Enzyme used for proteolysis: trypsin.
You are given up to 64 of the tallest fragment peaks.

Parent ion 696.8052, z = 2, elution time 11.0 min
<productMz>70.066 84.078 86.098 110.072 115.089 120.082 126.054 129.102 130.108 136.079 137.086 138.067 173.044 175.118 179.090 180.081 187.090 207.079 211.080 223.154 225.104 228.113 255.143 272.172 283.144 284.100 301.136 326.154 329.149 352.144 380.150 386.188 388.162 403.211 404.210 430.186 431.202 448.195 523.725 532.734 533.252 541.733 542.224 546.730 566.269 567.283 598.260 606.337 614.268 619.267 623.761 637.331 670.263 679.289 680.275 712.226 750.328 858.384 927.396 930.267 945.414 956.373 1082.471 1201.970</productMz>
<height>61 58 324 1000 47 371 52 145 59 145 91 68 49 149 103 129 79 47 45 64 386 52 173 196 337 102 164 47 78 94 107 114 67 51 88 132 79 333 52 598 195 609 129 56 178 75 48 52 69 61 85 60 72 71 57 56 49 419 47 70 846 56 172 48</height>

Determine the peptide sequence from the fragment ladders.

Precursor record: m/z 696.8052 | charge 2+ | neutral mass 1391.596 Da.

y ions read from the C-terminal end; the starting point is water plus a proton (19.018):
y1 175.118: +156.100 = R
y2 272.172: +97.054 = P
y3 403.211: +131.039 = M
y4 566.269: +163.058 = Y
y6 858.384: +292.115 = tentatively E + Y, order unknown
y7 945.414: +87.030 = S
y8 1082.471: +137.057 = H
Subtracting the last y ion from MH+: 310.13 = tentatively F + Y, order unknown

That gives {310.13}HS{292.115}YMPR; these steps do not settle the rest.

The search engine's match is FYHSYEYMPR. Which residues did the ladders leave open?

- FY: calculated 310.132, observed 310.13
- YE: calculated 292.106, observed 292.115
Whole peptide: calculated 1391.597 Da, measured 1391.596.

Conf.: secure
What each peak is: 175.118: y1; 272.172: y2; 403.211: y3; 566.269: y4; 858.384: y6; 945.414: y7; 1082.471: y8; 541.733: y8 2+; 448.195: b3; 255.143: y2-NH3; 386.188: y3-NH3; 927.396: y7-H2O; 532.734: y8-H2O 2+; 614.268: y9-H2O 2+; 430.186: b3-H2O; 680.275: b5-H2O; 283.144: a2; 380.150: SYE internal; 388.162: YHS internal; 70.066: Imm-P; 110.072: Imm-H; 120.082: Imm-F